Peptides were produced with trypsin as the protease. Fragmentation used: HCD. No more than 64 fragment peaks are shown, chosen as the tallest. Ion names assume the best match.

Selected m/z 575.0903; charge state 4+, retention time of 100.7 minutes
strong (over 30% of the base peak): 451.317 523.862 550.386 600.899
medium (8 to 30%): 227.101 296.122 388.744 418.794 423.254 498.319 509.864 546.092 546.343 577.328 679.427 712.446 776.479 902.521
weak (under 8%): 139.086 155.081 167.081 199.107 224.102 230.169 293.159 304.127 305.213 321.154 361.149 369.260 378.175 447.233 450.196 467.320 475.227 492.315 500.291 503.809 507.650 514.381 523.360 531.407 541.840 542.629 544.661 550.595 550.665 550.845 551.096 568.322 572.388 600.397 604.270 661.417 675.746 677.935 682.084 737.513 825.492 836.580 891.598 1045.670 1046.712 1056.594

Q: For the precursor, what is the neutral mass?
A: 2296.332 Da; that is (m/z − 1.00728) times 4.

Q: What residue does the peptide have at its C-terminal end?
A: K, that is, lysine.

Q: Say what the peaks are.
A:
451.317	y1
550.386	y2
679.427	y3
776.479	y4
388.744	y4++
737.513	b1
369.260	b1++
836.580	b2
418.794	b2++
467.320	b3++
1046.712	b4
523.862	b4++
572.388	b5++
600.899	b6++
677.935	b8++
661.417	y3-H2O
423.254	y5-H3PO4++
902.521	y6-H3PO4
500.291	y7-H3PO4++
1056.594	y8-H3PO4
577.328	y9-H3PO4++
712.446	b9-H3PO4++
825.492	b11-H3PO4++
550.595	precursor-H3PO4++++
155.081	internal PG
199.107	internal PE-CO
227.101	internal PE
305.213	tag ion
550.845	precursor-H3PO4++++ iso1
551.096	precursor-H3PO4++++ iso2

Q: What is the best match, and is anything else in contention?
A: (+304.21)-K(+304.21)VPLPGPGS(+79.97)PEVK(+304.21)
P(correct): 0.99

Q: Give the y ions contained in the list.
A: y1, y2, y3 and y4.

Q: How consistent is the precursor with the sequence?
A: Using the theoretical m/z of 575.0917, one obtains an error of -2.5 ppm.

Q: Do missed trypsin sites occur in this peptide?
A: No cut occurred after K1, so the count is 1.

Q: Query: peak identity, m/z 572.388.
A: m/z 572.388 is assigned as b5++, that is, the first 5 residues (KVPLP), charge 2+.